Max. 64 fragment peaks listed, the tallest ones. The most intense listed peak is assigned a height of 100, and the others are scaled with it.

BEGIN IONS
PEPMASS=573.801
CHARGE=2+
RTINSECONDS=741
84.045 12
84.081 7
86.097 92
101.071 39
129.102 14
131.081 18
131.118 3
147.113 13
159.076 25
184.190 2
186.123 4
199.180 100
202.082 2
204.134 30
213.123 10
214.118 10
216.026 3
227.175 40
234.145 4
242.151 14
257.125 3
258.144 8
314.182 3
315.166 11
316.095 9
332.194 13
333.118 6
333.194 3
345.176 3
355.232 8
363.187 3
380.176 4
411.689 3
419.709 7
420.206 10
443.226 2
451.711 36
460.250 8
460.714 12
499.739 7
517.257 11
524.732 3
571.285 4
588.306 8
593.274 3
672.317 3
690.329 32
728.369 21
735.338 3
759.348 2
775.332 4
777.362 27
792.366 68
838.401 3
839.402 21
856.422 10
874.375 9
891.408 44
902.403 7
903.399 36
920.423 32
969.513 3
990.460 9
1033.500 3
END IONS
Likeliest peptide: ILQGM[Oxidation]QQQGK, 0.99
Bonds covered: 9 of 9
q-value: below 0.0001
Protein: Stress-induced-phosphoprotein 1 (100119701, A0A7M7G5E0)
Location: 446-455
Residues whose order the peaks leave open: none
Explained peaks: {"y1": 147.113, "y2": 204.134, "y3": 332.194, "y4": 460.250, "y5": 588.306, "y6": 735.338, "y7": 792.366, "y8": 920.423, "y8++": 460.714, "y9": 1033.500, "y9++": 517.257, "b2": 227.175, "b3": 355.232, "y1-H2O": 129.102, "y2-H2O": 186.123, "y3-H2O": 314.182, "y3-NH3": 315.166, "y4-NH3": 443.226, "y5-NH3": 571.285, "y7-CH4SO": 728.369, "y7-NH3": 775.332, "y8-CH4SO": 856.422, "y8-NH3": 903.399, "y9-CH4SO": 969.513, "a2": 199.180, "internal-LQ": 242.151, "internal-QQ": 257.125, "immonium Q-NH3": 84.045, "immonium K-NH3": 84.081, "immonium L/I": 86.097, "immonium Q": 101.071}
Likely also present: SAVNSPTEESK, 2+, precursor 574.78. Ions: b2 159.076, y2 234.145, b3 258.144, y3 363.187, y5 593.274, y6 690.329, y7 777.362, y8 891.408

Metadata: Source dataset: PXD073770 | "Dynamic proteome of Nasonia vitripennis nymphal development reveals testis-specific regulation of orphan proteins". The sample was sourced from Nasonia vitripennis. Cleavage enzyme: trypsin. Spectra from Q Exactive HF.